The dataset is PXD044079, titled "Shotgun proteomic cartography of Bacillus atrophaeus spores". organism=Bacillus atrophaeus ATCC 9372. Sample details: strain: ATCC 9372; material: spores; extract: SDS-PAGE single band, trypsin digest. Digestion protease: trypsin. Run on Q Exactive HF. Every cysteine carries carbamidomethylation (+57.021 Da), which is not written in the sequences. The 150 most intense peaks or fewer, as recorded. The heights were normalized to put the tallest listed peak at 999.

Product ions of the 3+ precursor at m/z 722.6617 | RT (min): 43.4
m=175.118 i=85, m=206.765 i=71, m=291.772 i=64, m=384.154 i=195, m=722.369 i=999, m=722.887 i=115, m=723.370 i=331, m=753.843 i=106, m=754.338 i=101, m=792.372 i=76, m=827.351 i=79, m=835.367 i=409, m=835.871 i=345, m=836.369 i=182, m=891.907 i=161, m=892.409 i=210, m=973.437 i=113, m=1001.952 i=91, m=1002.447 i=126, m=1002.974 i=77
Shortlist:
1. YGYIYVDRDNDGNGTCKR (strong, 90%)
Molecular formula: C91H136N28O32S; Mass error: +1.7 ppm; Share of listed intensity explained: 56%; Cleavages seen: 7 of 17; From protein: Aryl-phospho-beta-d-glucosidase (BATR1942_17655, A0ABN3ZHN1); Taxon: Bacillus atrophaeus; Observed mass: 2164.963 Da
Marked peaks: 175.118 (y1) | 384.154 (b3) | 753.843 (y13++) | 754.338 (y13++ 13C) | 792.372 (y7) | 835.367 (y14++) | 835.871 (y14++ 13C) | 836.369 (y14++ 13C2) | 891.907 (y15++) | 892.409 (y15++ 13C) | 973.437 (y16++) | 1001.952 (y17++) | 1002.447 (y17++ 13C)